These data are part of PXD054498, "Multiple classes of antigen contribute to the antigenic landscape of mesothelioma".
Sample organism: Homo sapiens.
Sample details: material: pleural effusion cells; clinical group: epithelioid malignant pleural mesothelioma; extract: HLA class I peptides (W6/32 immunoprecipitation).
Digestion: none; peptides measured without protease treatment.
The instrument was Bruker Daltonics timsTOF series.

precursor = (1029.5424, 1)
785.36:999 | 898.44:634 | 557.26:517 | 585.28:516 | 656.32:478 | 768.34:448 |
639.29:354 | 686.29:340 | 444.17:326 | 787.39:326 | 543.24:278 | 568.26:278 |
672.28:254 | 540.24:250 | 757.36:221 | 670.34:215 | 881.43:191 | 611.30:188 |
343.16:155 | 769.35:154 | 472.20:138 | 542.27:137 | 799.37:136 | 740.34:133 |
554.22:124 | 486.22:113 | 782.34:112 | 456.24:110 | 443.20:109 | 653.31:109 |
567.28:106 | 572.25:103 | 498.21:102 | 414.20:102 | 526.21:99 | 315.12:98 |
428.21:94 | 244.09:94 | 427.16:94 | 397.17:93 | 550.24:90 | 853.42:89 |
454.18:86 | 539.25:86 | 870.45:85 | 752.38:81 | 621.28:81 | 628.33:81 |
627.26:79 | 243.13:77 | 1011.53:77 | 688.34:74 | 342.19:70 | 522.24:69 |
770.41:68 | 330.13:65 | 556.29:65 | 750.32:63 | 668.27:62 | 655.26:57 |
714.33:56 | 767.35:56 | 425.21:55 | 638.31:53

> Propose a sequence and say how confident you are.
{"LEVNEAELL": 0.99}

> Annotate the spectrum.
688.34 y6
243.13 b2 +LE
456.24 b4 +VN
585.28 b5 +E
656.32 b6 +A
785.36 b7 +E
898.44 b8 +L
556.29 y5-H2O
670.34 y6-H2O
567.28 b5-H2O
568.26 b5-NH3
638.31 b6-H2O
639.29 b6-NH3
767.35 b7-H2O
768.34 b7-NH3
881.43 b8-NH3
628.33 a6
757.36 a7
870.45 a8
1011.53 precursor-H2O
244.09 internal NE
315.12 internal NEA
330.13 internal EAE
343.16 internal EVN
414.20 internal VNEA
443.20 internal EAEL
444.17 internal NEAE
472.20 internal EVNE
769.35 b7-NH3 isotope

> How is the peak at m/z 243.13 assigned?
m/z 243.13, ion b2, the first 2 residues (LE), charge 1+.

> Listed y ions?
y6.

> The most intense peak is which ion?
The peak at m/z 785.36 is the ion b7, which here means the first 7 residues (LEVNEAE), charge 1+.

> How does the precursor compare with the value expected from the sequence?
Taking 1029.5463 as the calculated m/z, the error equals -3.8 ppm.